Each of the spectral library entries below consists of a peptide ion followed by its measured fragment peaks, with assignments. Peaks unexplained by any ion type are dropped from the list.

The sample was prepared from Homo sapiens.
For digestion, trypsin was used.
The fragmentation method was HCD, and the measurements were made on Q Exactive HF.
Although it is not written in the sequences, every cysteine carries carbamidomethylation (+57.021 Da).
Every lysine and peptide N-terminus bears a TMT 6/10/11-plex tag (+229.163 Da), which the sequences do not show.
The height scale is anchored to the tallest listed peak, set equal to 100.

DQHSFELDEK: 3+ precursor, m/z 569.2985
mass=110.072, height=100 H immonium
mass=473.255, height=98 b2
mass=345.197, height=65 b1
mass=340.172, height=55 b4-H2O^2
mass=349.177, height=52 b4^2
mass=305.661, height=50 b3^2
mass=230.170, height=50 tag ion
mass=505.318, height=50 y2
mass=620.345, height=41 y3
mass=376.275, height=38 y1
mass=120.081, height=31 F immonium
mass=207.113, height=25 internal SF-CO
mass=445.261, height=24 a2
mass=733.429, height=24 y4
mass=582.320, height=18 a3
mass=610.314, height=18 b3
mass=487.310, height=12 y2-H2O
mass=697.346, height=12 b4
mass=413.705, height=10 b5-H2O^2
mass=862.471, height=10 y5
mass=235.108, height=8 internal SF
mass=679.336, height=8 b4-H2O
mass=844.461, height=6 y5-H2O
mass=249.123, height=6 internal FE-CO
mass=277.118, height=6 internal FE
mass=487.233, height=5 b6^2
mass=1009.539, height=4 y6
mass=422.711, height=4 b5^2
mass=669.352, height=4 a4
mass=973.458, height=4 b6
mass=225.098, height=3 internal HS
mass=478.227, height=3 b6-H2O^2
mass=266.124, height=3 internal QH
mass=1096.571, height=3 y7
mass=296.656, height=3 b3-H2O^2
Match probability: 99%

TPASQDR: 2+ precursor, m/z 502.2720
mass=175.119, height=100 y1
mass=230.170, height=69 tag ion
mass=673.326, height=55 y6
mass=331.218, height=47 b1
mass=303.223, height=30 a1
mass=499.307, height=24 b3
mass=158.092, height=22 y1-NH3
mass=586.339, height=15 b4
mass=112.087, height=12 R-NH3 immonium
mass=656.298, height=12 y6-NH3
mass=499.214, height=11 internal PASQD
mass=471.312, height=11 a3
mass=273.119, height=10 y2-NH3
mass=169.097, height=10 internal PA
mass=829.425, height=8 b6
mass=216.098, height=8 internal SQ
mass=256.129, height=7 internal PAS
mass=568.329, height=7 b4-H2O
mass=331.124, height=7 internal SQD
mass=141.102, height=6 internal PA-CO
mass=576.272, height=6 y5
mass=558.345, height=6 a4
mass=505.236, height=6 y4
mass=290.146, height=5 y2
mass=488.210, height=5 y4-NH3
mass=493.266, height=5 p-H2O^2
mass=655.316, height=4 y6-H2O
mass=384.187, height=4 internal PASQ
mass=686.403, height=4 a5
mass=401.178, height=3 y3-NH3
mass=714.398, height=3 b5
Match probability: 99%

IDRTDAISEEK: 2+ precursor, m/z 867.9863
mass=230.170, height=100 tag ion
mass=830.456, height=48 b5
mass=376.276, height=34 y1
mass=905.514, height=32 y6
mass=859.472, height=27 p-NH3^2
mass=458.281, height=24 b2
mass=639.348, height=23 y9^2
mass=813.430, height=21 b5-NH3
mass=721.392, height=18 y4
mass=505.318, height=17 y2
mass=858.979, height=14 p-H2O^2
mass=1359.696, height=10 b10
mass=884.467, height=10 b6-NH3
mass=1230.652, height=9 b9
mass=343.254, height=8 b1
mass=834.477, height=7 y5
mass=614.382, height=7 b3
mass=373.183, height=7 internal DRT
mass=315.259, height=7 a1
mass=1202.657, height=6 a9
mass=997.552, height=6 b7-NH3
mass=634.360, height=6 y3
mass=1121.584, height=6 y8
mass=1020.540, height=5 y7
mass=1331.700, height=5 a10
mass=901.492, height=4 b6
mass=812.446, height=4 b5-H2O
mass=1260.663, height=4 y9-NH3
mass=715.430, height=4 b4
mass=1277.691, height=4 y9
Match probability: 99%

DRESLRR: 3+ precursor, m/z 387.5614
mass=175.119, height=100 y1
mass=112.087, height=37 R-NH3 immonium
mass=345.197, height=31 b1
mass=381.886, height=29 p-NH3^3
mass=251.153, height=21 b2^2
mass=158.092, height=20 y1-NH3
mass=230.170, height=18 tag ion
mass=157.108, height=16 y1-H2O
mass=484.272, height=14 b2-NH3
mass=700.346, height=14 b4-NH3
mass=400.230, height=13 y6-NH3^2
mass=613.315, height=13 b3-NH3
mass=359.190, height=12 b4^2
mass=514.310, height=10 y4-NH3
mass=314.193, height=9 y2-NH3
mass=643.352, height=8 y5-NH3
mass=330.693, height=7 y5^2
mass=493.783, height=7 b6^2
mass=266.171, height=7 y4^2
mass=427.277, height=7 y3-NH3
mass=315.676, height=5 b3^2
mass=813.433, height=5 b5-NH3
mass=415.730, height=5 b5^2
Match probability: 99%